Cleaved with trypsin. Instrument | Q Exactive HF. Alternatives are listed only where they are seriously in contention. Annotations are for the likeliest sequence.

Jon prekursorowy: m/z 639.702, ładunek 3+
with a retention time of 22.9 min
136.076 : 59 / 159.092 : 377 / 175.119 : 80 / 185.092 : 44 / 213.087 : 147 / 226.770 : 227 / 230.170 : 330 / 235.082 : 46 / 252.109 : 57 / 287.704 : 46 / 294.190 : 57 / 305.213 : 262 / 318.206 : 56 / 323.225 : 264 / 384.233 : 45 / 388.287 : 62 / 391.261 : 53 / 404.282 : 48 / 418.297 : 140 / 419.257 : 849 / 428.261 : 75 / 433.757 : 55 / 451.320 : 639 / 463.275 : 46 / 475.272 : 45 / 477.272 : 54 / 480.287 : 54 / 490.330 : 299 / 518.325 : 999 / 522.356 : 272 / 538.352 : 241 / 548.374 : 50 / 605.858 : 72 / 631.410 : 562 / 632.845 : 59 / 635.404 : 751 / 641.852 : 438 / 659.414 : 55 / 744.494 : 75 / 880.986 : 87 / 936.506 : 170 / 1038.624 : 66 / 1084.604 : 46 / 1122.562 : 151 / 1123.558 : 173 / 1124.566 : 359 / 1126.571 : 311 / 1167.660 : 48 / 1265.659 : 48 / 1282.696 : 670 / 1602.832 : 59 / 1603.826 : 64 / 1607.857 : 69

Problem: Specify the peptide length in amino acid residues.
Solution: 11 amino acid residues.

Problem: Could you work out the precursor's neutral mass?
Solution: Computed: 1916.084 Da. Method: (m/z − 1.00728) × 3.

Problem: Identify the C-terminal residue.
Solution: It is lysine (K).

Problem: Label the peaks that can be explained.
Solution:
451.320	y1 +K(+304.21)
538.352	y2 +S
635.404	y3 +P
318.206	y3^2
418.297	b1 +(+304.21)-I
287.704	b2^2 +R
433.757	b4^2 +YE
477.272	b5^2 +S
1167.660	b7 +LT
1282.696	b8 +D
641.852	b8^2
936.506	b5-17
1265.659	b8-17
632.845	b8-18^2
136.076	Imm-Y
305.213	tag ion

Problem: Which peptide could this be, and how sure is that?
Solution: (+304.21)-IRYESLTDPSK(+304.21) (confidence 0.99)